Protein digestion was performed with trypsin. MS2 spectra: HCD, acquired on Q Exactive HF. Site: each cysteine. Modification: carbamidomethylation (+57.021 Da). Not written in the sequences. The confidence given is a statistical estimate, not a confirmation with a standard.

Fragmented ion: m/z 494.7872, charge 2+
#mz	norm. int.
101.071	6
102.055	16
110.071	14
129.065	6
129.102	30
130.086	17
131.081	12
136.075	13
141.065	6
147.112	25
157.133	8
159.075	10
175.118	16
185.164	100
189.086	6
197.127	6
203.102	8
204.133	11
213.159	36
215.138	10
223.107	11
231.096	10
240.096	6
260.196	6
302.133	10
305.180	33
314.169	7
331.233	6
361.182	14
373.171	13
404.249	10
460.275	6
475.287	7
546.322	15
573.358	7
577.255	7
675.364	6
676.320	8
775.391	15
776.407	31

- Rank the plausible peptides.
  VLTEAAVTGK
Certainty: secure, 99%

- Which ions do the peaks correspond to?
  147.112 = y1 +K, 204.133 = y2 +G, 305.180 = y3 +T, 404.249 = y4 +V, 475.287 = y5 +A, 546.322 = y6 +A, 675.364 = y7 +E, 776.407 = y8 +T, 213.159 = b2 +VL, 129.102 = y1-18, 130.086 = y1-17, 185.164 = a2, 131.081 = int. TG-28, 141.065 = int. TG-18, 159.075 = int. TG, 197.127 = int. LT-18, 203.102 = int. TE-28, 215.138 = int. LT, 231.096 = int. TE, 302.133 = int. TEA, 373.171 = int. TEAA, 102.055 = immonium E

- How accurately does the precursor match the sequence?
  The error is -0.2 ppm, given a calculated m/z of 494.7873.

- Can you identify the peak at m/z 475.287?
  That's y5 at m/z 475.287, in other words the last 5 residues (AVTGK), charge 1+.

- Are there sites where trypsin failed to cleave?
  No site was missed.

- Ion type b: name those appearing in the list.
  b2.